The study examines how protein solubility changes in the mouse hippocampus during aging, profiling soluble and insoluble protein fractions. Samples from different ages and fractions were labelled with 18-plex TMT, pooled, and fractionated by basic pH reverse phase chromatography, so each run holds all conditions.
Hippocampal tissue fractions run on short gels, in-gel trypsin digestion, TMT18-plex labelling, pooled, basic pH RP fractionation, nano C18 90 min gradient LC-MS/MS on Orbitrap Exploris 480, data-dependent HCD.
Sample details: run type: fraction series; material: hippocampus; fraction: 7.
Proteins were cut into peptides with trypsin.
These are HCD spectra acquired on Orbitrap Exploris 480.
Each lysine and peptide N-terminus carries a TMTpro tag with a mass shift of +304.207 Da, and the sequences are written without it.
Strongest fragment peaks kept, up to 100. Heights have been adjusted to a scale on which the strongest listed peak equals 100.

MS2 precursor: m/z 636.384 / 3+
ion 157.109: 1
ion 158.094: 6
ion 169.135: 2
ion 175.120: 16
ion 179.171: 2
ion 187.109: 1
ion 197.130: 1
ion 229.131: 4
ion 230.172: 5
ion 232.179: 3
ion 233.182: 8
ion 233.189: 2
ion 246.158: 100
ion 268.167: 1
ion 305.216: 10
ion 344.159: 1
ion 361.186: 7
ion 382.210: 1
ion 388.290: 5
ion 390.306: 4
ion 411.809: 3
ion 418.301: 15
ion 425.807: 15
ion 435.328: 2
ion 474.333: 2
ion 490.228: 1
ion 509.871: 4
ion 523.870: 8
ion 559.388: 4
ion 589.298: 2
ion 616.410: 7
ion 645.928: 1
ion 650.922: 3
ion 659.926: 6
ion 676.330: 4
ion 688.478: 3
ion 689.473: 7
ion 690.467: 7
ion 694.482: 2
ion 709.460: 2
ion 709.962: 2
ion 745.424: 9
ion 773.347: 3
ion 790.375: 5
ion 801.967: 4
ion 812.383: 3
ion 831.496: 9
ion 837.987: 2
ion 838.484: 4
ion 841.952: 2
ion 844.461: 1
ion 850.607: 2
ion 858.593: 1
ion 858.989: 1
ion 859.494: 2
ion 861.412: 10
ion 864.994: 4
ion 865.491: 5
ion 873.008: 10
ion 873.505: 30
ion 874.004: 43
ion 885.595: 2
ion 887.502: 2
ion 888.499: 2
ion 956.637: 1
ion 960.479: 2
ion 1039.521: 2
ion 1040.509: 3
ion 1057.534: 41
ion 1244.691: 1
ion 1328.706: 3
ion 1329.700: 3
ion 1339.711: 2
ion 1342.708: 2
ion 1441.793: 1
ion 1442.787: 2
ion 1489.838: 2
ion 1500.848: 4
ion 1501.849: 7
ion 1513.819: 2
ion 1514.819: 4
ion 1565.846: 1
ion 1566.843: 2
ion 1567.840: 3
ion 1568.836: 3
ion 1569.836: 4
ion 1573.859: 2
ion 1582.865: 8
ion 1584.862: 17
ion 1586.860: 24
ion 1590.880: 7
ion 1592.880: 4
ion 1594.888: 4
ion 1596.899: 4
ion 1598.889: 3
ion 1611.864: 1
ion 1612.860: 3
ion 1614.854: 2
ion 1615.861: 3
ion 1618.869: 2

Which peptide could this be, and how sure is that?
LKPVANSVEDAR (99%)

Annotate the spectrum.
175.120 = y1 +R | 246.158 = y2 +A | 361.186 = y3 +D | 490.228 = y4 +E | 589.298 = y5 +V | 676.330 = y6 +S | 790.375 = y7 +N | 861.412 = y8 +A | 960.479 = y9 +V | 1057.534 = y10 +P | 1489.838 = y11 +K | 745.424 = y11++ | 418.301 = b1 +L | 850.607 = b2 +K | 425.807 = b2++ | 474.333 = b3++ +P | 523.870 = b4++ +V | 559.388 = b5++ +A | 616.410 = b6++ +N | 659.926 = b7++ +S | 709.460 = b8++ +V | 831.496 = b10++ +ED | 157.109 = y1-H2O | 158.094 = y1-NH3 | 229.131 = y2-NH3 | 344.159 = y3-NH3 | 773.347 = y7-NH3 | 1039.521 = y10-H2O | 1040.509 = y10-NH3 | 650.922 = b7-H2O++ | 390.306 = a1 | 169.135 = int PV-CO | 187.109 = int SV | 197.130 = int PV | 268.167 = int PVA | 382.210 = int PVAN | 305.216 = cleaved tag | 709.962 = b8++ M+1

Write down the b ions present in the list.
b1, b2, b3, b4, b5, b6, b7, b8 and b10.

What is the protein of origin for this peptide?
Raftlin (Rftn1, Q6A0D4), residues 177 to 188.